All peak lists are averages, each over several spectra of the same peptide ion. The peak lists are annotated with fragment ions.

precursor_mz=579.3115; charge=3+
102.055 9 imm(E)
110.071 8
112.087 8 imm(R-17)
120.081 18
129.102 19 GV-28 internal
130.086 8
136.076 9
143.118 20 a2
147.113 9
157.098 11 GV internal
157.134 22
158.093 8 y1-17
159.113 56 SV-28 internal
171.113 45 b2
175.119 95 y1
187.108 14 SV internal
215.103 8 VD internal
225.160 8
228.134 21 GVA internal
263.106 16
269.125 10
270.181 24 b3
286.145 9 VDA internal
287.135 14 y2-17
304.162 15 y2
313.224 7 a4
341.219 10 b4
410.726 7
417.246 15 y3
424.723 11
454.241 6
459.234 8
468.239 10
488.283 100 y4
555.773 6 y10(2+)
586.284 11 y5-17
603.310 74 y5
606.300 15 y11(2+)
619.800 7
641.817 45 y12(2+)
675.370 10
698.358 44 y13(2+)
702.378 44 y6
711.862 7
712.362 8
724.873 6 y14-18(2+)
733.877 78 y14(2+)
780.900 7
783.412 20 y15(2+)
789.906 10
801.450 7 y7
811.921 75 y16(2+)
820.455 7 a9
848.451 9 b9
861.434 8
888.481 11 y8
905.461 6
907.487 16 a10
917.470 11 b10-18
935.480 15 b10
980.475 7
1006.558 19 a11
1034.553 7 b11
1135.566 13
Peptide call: LGVALATAESVVDAIER plus a sodium ion in place of a proton (+21.982 Da), site not determined, firm, 99%
Taxon: Escherichia coli

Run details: The analysed material came from Escherichia coli. The peptide ions were fragmented by HCD.